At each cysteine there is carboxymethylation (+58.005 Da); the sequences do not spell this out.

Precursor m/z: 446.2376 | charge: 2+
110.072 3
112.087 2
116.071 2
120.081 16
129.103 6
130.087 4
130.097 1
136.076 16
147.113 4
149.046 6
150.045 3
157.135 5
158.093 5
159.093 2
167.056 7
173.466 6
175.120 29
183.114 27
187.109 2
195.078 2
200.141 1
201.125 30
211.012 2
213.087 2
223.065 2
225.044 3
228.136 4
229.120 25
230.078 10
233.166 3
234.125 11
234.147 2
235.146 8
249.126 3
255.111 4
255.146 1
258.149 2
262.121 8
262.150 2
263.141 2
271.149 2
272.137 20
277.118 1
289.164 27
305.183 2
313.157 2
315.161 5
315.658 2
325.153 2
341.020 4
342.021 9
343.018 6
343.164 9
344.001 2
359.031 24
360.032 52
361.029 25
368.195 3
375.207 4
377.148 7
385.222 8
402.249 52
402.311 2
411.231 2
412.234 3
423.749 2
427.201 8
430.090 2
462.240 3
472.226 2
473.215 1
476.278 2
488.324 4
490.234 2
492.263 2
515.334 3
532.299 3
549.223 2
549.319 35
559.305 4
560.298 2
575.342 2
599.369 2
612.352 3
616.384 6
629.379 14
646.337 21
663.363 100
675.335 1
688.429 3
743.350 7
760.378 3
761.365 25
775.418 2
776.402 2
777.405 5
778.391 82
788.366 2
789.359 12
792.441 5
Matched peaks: 663.363 y5+; 778.391 y6+; 402.249 y3+; 549.319 y4+; 201.125 a2+; 175.120 y1+; 289.164 y2+; 761.365 y6-NH3+; 229.120 b2+; 646.337 y5-NH3+; 272.137 y2-NH3+; 120.081 immonium F; 234.125 int(NF-CO); 230.078 int(DN); 343.164 b3+; 262.121 int(NF); 385.222 y3-NH3+; 377.148 int(DNF); 158.093 y1-NH3+; 375.207 int(NFL); 228.136 int(LN); 462.240 a4+; 760.378 y6-H2O+; 112.087 immonium R-NH3; 490.234 b4+; 325.153 b3-H2O+; 472.226 b4-H2O+; 200.141 int(LN-CO)
Proposed sequence: IDNFLNR
How sure: 0.50
Alternative assignments: LDNFINR - 0.50

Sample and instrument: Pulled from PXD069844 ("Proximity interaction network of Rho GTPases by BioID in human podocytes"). organism=Homo sapiens. Digested with trypsin. The measurements were made on Orbitrap Fusion.